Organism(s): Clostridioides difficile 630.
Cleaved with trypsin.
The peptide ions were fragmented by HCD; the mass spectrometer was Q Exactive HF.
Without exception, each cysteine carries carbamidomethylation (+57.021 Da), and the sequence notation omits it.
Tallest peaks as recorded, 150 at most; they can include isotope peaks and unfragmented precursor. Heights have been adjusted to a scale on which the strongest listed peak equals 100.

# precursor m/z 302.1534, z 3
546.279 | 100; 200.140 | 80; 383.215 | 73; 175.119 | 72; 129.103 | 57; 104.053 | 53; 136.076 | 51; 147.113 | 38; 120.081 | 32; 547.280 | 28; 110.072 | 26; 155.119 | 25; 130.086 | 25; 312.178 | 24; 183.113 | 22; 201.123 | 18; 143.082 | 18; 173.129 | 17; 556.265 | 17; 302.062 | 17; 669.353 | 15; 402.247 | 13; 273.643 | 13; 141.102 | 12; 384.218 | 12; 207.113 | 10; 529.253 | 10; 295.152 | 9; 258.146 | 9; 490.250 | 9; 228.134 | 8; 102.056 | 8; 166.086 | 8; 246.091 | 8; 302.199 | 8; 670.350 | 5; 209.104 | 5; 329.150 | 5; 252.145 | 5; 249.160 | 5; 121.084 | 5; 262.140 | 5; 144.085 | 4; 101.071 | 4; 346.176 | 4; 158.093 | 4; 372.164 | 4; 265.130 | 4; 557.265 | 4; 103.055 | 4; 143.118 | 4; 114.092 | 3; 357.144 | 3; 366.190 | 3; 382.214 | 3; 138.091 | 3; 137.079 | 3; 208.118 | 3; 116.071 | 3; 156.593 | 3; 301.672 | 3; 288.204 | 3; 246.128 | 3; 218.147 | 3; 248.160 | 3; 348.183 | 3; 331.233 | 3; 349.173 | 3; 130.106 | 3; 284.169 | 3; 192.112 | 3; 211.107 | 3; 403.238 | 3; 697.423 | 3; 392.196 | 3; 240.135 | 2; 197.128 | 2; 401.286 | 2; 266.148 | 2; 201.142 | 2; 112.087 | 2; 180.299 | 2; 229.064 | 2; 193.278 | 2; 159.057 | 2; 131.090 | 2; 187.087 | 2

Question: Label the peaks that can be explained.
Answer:
- 175.12: y1
- 312.18: y2
- 156.59: y2++
- 383.22: y3
- 192.11: y3++
- 546.28: y4
- 273.64: y4++
- 246.09: b2
- 158.09: y1-NH3
- 295.15: y2-NH3
- 366.19: y3-NH3
- 529.25: y4-NH3
- 265.13: y4-NH3++
- 229.06: b2-NH3
- 200.14: int. NI-CO
- 209.10: int. AH
- 228.13: int. NI
- 372.16: int. YAH
- 104.05: imm(M)
- 110.07: imm(H)
- 112.09: imm(R-NH3)
- 136.08: imm(Y)
- 137.08: imm(Y) iso1
- 201.14: int. NI-CO iso1
- 384.22: y3 iso1
- 547.28: y4 iso1

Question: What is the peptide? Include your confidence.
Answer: MNIYAHR
Estimated confidence: high, 99%

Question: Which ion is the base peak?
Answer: m/z 546.279 = y4; the last 4 residues (YAHR), charge 1+.

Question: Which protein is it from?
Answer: Glycerophosphoryl diester phosphodiesterase (glpQ, Q18BR5), residues 1 to 7.

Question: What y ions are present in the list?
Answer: y1, y2, y3 and y4.

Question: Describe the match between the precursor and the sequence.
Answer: Using the theoretical m/z of 302.1534, one obtains an error of -0.1 ppm.